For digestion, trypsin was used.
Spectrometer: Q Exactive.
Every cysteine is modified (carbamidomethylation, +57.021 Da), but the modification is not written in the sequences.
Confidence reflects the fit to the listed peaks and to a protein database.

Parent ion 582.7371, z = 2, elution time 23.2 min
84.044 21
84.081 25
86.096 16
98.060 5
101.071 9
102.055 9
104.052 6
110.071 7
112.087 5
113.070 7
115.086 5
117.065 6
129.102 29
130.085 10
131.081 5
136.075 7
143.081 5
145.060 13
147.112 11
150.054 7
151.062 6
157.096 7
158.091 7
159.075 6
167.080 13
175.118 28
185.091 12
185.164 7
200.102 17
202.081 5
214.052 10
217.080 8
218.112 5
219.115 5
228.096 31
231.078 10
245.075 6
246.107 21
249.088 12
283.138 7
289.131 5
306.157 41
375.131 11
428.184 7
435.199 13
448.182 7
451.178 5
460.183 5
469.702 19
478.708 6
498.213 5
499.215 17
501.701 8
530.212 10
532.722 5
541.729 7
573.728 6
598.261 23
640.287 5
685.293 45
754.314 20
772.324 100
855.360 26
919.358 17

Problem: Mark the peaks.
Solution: y6 at 772.324, y5 at 685.293, y2 at 306.157, b3-H2O at 228.096, y1 at 175.118, y7-CH4SO at 855.360, y4 at 598.261, immonium E-H2O at 84.044, b3 at 246.107, y6-H2O at 754.314, y7 at 919.358, b2 at 145.060, y3 at 435.199, int TM[Oxidation] at 249.088, b4-H2O at 375.131, int TM[Oxidation]-H2O at 231.078, y9-H2O(2+) at 530.212, immonium E at 102.055, y8-H2O(2+) at 501.701, immonium Y at 136.075, y7-CH4SO(2+) at 428.184, y1-NH3 at 158.091, int GT at 159.075, immonium M at 104.052, a2 at 117.065, precursor-H2O(2+) at 573.728, y2-NH3 at 289.131, int GT-CO at 131.081, y7-H2O(2+) at 451.178, immonium R-NH3 at 112.087, y7(2+) at 460.183, a3 at 218.112

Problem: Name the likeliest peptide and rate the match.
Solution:
1. SGTM[Oxidation]SSYEMR (99%)

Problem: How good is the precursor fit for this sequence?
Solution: Calculated m/z 582.7366 implies an error of +0.8 ppm.

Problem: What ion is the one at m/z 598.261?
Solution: The annotation at m/z 598.261 is y4, which stands for the last 4 residues (YEMR), charge 1+.